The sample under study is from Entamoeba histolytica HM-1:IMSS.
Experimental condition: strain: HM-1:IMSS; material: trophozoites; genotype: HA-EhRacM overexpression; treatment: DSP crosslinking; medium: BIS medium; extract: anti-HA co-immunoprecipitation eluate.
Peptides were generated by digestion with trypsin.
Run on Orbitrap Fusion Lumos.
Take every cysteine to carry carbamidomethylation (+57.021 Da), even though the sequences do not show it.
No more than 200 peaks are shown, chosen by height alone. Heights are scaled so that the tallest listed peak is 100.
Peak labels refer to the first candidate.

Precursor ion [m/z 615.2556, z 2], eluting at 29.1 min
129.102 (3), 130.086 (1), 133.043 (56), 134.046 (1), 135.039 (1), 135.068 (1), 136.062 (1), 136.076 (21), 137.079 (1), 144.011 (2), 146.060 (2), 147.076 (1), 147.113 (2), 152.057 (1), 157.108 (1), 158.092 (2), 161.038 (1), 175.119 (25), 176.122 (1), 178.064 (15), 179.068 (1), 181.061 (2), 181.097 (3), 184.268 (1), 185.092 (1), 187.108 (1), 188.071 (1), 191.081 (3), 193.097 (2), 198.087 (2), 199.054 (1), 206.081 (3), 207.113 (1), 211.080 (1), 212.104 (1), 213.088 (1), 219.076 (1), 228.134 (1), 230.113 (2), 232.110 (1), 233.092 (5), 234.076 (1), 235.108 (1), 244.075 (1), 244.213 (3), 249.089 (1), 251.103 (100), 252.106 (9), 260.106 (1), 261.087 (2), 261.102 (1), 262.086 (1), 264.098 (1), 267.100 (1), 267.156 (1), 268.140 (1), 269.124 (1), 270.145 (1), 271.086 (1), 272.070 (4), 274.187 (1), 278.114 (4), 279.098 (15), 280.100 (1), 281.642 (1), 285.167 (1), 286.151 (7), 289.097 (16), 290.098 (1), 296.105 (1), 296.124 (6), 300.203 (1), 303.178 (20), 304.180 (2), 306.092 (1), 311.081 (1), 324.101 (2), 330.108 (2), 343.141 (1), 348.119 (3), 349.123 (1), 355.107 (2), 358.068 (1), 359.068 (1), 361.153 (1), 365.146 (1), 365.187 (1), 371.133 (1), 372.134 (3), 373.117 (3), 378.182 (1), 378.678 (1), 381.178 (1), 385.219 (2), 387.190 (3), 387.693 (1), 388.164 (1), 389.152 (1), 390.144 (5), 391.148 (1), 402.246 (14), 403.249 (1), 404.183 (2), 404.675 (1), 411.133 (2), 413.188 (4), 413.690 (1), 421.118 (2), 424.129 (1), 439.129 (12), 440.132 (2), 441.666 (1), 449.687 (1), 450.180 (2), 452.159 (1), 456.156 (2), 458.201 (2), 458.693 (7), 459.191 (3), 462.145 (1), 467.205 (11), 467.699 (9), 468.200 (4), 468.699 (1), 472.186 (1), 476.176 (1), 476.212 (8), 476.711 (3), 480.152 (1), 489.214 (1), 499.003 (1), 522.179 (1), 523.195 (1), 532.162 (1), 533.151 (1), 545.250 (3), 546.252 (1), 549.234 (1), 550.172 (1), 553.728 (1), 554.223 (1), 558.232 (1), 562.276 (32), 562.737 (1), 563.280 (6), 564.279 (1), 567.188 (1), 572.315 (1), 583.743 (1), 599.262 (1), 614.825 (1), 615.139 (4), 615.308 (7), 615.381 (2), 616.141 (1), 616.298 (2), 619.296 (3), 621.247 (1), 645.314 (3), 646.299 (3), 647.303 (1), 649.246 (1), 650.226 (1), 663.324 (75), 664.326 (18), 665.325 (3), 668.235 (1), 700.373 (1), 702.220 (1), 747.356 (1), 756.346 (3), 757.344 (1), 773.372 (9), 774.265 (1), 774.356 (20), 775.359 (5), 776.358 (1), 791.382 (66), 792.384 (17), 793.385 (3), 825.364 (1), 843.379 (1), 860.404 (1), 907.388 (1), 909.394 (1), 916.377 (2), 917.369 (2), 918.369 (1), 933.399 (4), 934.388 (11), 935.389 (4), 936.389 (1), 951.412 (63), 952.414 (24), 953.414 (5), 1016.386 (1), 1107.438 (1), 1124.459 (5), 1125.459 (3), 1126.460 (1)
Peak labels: 175.119: y1, 303.178: y2, 402.246: y3, 562.276: y4, 281.642: y4 2+, 663.324: y5, 791.382: y6, 951.412: y7, 476.212: y7 2+, 279.098: b2, 439.129: b3, 567.188: b4, 668.235: b5, 157.108: y1-H2O, 158.092: y1-NH3, 285.167: y2-H2O, 286.151: y2-NH3, 385.219: y3-NH3, 545.250: y4-NH3, 645.314: y5-H2O, 646.299: y5-NH3, 773.372: y6-H2O, 774.356: y6-NH3, 387.190: y6-H2O 2+, 933.399: y7-H2O, 934.388: y7-NH3, 467.205: y7-H2O 2+, 467.699: y7-NH3 2+, 549.234: y8-NH3 2+, 261.087: b2-H2O, 421.118: b3-H2O, 650.226: b5-H2O, 251.103: a2, 411.133: a3, 212.104: internal QT-H2O, 228.134: internal VQ, 230.113: internal QT, 232.110: internal CV-CO, 244.075: internal TC-H2O, 260.106: internal CV, 261.102: internal CQ-CO, 262.086: internal TC, 289.097: internal CQ, 296.105: internal YC-CO, 324.101: internal YC, 343.141: internal TCV-H2O, 361.153: internal TCV, 372.134: internal CQT-H2O, 388.164: internal CVQ, 390.144: internal CQT, 452.159: internal YCQ, 489.214: internal QTCV, 550.172: internal CQTC, 133.043: imm C(cam), 136.076: imm Y, 134.046: imm C(cam) isotope, 137.079: imm Y isotope, 176.122: y1 isotope, 252.106: a2 isotope, 280.100: b2 isotope, 290.098: internal CQ isotope, 304.180: y2 isotope, 387.693: y6-H2O 2+ isotope, 391.148: internal CQT isotope, 403.249: y3 isotope, 440.132: b3 isotope, 468.200: y7-NH3 2+ isotope, 468.699: y7-NH3 2+ 2nd isotope, 476.711: y7 2+ isotope, 546.252: y4-NH3 isotope, 563.280: y4 isotope, 564.279: y4 2nd isotope, 647.303: y5-NH3 isotope, 664.326: y5 isotope, 665.325: y5 2nd isotope, 775.359: y6-NH3 isotope, 776.358: y6-NH3 2nd isotope, 792.384: y6 isotope, 793.385: y6 2nd isotope, 935.389: y7-NH3 isotope, 936.389: y7-NH3 2nd isotope, 952.414: y7 isotope, 953.414: y7 2nd isotope
Proposed peptide: DYCQTCVQR (99%)
Modifications: only the fixed ones | Monoisotopic mass: 1228.4965 Da | Intensity explained: 80% | Cleavages seen: 7 of 8 | Protein: Ras GTPase activating protein, putative (EHI_035800, C4LY07) | Organism: Entamoeba histolytica